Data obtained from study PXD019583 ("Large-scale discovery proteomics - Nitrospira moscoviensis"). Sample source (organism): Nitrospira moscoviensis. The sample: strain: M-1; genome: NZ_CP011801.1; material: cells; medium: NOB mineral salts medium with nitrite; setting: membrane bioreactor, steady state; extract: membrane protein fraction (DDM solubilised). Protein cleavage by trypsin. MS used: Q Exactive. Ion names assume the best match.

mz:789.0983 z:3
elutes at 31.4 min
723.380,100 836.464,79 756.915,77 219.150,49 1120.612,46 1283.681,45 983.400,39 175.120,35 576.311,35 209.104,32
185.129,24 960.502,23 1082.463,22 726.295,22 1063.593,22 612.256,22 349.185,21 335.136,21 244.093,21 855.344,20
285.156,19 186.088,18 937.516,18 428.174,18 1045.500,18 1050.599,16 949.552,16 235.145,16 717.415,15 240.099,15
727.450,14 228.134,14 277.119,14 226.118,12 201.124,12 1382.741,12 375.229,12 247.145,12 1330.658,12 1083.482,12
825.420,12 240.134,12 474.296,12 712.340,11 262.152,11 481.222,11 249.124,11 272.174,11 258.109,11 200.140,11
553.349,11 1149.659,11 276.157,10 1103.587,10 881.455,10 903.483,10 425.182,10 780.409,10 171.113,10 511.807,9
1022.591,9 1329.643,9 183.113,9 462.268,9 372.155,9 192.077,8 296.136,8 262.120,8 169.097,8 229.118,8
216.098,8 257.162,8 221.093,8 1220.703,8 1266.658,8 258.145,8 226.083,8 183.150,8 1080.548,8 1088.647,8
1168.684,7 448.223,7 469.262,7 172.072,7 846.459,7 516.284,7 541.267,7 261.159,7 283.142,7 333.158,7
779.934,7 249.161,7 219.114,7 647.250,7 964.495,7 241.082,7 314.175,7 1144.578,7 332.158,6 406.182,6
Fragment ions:
b2 185.129
y2-H2O 258.145
y2 276.157
b3 314.175
y3 375.229
b8^2 469.262
y4 474.296
y7 717.415
y8 846.459
y9 903.483
b8 937.516
y10 960.502
b9 1050.599
b10 1149.659
b11 1220.703
Possible peptides:
1) ALEEPIRQIVANAGGEGSVVVEK, probability 99%
PTMs: none
Chemical formula: C102H173N29O35
Calculated mass: 2364.2649 Da
Matched intensity: 12%
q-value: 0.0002
Measured neutral mass: 2364.273 Da
Residues the ladder does not order: A1-L2, E4-Q8, N12-A13, G17-V19, E22-K23
Likely interfering peptide: AHSQGMNEQVYGNLLFNLSSR (3+, m/z 789.05): y1 175.120, b2 209.104, y2 262.152, b3 296.136, y3 349.185, y4 462.268, y5 576.311, b6 612.256, y6 723.380, y7 836.464, b8 855.344, y8 949.552, b9 983.400, y9 1063.593, y10 1120.612, y11 1283.681, y12 1382.741